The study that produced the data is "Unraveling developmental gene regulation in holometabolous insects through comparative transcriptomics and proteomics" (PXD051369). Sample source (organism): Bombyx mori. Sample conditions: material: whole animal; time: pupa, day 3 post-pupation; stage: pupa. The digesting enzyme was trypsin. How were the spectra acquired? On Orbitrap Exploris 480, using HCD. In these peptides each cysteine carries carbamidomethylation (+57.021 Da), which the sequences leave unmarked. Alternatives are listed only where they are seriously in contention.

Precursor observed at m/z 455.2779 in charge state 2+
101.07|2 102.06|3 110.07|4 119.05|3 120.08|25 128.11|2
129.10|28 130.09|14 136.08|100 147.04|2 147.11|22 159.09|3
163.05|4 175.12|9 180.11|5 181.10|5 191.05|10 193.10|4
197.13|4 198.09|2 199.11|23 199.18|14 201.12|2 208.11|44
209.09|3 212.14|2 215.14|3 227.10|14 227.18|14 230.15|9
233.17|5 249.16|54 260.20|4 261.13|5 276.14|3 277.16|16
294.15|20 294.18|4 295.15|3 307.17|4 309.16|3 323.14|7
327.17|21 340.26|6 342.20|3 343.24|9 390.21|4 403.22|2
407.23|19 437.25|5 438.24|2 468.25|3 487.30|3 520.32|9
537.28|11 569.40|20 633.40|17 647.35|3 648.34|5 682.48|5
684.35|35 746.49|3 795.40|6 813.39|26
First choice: YLLIIM[+15.9949]K [very strong, 98%]
PTMs: oxidation on M6; Calculated monoisotopic mass: 908.5405 Da; Matched intensity: 49%; Cleavages seen: 6 of 6; Observed mass: 908.541 Da; Residues the ladder does not order: none
Fragment matches:
147.11 → y1+
294.15 → y2+
407.23 → y3+
520.32 → y4+
633.40 → y5+
746.49 → y6+
277.16 → b2+
129.10 → y1-H2O+
130.09 → y1-NH3+
230.15 → y2-CH4SO+
276.14 → y2-H2O+
343.24 → y3-CH4SO+
390.21 → y3-NH3+
569.40 → y5-CH4SO+
682.48 → y6-CH4SO+
249.16 → a2+
340.26 → LLI internal
487.30 → LIIM[+15.9949] internal
136.08 → immonium Y